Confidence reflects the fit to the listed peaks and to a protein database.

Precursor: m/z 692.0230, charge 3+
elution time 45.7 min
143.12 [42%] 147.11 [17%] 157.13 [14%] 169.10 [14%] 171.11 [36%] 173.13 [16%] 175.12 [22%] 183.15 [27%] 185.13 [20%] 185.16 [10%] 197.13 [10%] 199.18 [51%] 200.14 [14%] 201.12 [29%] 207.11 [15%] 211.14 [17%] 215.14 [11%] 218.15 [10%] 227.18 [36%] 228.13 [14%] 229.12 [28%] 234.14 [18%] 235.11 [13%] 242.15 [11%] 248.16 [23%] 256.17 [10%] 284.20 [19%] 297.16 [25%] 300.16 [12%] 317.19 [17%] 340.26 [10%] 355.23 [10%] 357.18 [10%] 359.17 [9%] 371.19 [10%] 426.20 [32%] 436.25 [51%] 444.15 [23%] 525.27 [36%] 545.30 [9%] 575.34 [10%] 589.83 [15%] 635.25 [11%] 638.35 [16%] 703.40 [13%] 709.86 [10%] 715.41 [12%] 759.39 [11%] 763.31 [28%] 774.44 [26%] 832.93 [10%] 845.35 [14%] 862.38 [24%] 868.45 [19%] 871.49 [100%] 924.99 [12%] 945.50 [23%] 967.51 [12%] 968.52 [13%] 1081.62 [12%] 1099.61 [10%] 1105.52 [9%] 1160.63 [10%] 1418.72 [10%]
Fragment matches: 147.11 -> y1 +K, 234.14 -> y2 +S, 575.34 -> y5 +EVI, 703.40 -> y6 +Q, 774.44 -> y7 +A, 871.49 -> y8 +P, 436.25 -> y8 2+, 1099.61 -> y10 +DI, 228.13 -> b2 +IN, 359.17 -> b3 +M, 635.25 -> b5 +M[Oxidation]E, 763.31 -> b6 +Q, 862.38 -> b7 +V, 215.14 -> y4-NH3 2+, 845.35 -> b7-NH3, 200.14 -> a2, 297.16 -> int. PAQ, 357.18 -> int. EQV, 426.20 -> int. PAQE, 525.27 -> int. PAQEV, 638.35 -> int. PAQEVI
Interpretation: INMM[Oxidation]EQVLDIPAQEVISK
ID confidence: highly likely
Mods: oxidation on M4; Chemical formula: C89H152N22O30S2; Calculated mass: 2073.0486 Da; Precursor error: -0.7 ppm; Intensity explained: 40%; Organism: Aliivibrio salmonicida
Likely co-fragmented peptide: AVIAAVEALKDLSVPC[Carbamidomethyl]ADTK/3 at m/z 691.04, with 171.11 -> b2, 248.16 -> y2, 284.20 -> b3, 355.23 -> b4, 1081.62 -> b11, 1105.52 -> y10

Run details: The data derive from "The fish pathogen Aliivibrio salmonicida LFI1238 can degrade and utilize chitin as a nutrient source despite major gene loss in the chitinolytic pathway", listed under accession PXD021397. The sample was taken from Aliivibrio salmonicida LFI1238. Sample conditions: strain: LFI1238; medium: minimal medium with 1% beta-chitin as sole carbon source; time: mid-exponential phase. Protease for the digest: trypsin. Fragmentation by HCD; spectra measured on Q Exactive.